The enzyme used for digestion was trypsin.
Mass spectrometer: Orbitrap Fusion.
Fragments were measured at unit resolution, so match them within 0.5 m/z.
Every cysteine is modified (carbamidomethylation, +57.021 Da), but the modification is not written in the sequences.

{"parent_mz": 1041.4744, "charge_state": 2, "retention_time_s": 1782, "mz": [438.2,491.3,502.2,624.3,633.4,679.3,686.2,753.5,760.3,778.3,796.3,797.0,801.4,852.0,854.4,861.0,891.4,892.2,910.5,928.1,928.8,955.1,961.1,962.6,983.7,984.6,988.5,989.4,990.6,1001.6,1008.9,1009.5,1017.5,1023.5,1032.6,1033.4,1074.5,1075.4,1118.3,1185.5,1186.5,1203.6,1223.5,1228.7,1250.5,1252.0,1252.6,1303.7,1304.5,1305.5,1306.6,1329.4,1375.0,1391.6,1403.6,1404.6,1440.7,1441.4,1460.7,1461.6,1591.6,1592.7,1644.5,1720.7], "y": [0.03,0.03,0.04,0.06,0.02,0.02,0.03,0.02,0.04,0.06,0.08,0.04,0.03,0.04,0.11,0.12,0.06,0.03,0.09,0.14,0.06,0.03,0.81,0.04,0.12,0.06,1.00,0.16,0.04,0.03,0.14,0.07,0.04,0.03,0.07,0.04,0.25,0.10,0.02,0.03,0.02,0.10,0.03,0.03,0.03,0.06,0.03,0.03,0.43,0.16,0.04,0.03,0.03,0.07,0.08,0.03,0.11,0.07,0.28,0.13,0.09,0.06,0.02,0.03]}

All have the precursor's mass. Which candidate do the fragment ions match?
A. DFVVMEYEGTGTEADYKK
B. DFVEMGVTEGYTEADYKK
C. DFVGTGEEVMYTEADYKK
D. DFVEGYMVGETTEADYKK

Best fit: B

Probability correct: 0.99
Peak assignments: 438.2 y3, 624.3 y5, 753.5 y6, 854.4 y7, 1017.5 y8, 1074.5 y9, 1203.6 y10, 1304.5 y11, 1403.6 y12, 1460.7 y13, 1591.6 y14, 796.3 y14^2, 1720.7 y15, 861.0 y15^2, 910.5 y16^2, 983.7 y17^2, 679.3 b6, 778.3 b7, 1329.4 b12, 1644.5 b15, 1185.5 y10-H2O, 760.3 b7-H2O, 1032.6 precursor-H2O^2, 1075.4 y9 isotope, 1305.5 y11 isotope, 1404.6 y12 isotope, 1461.6 y13 isotope, 1592.7 y14 isotope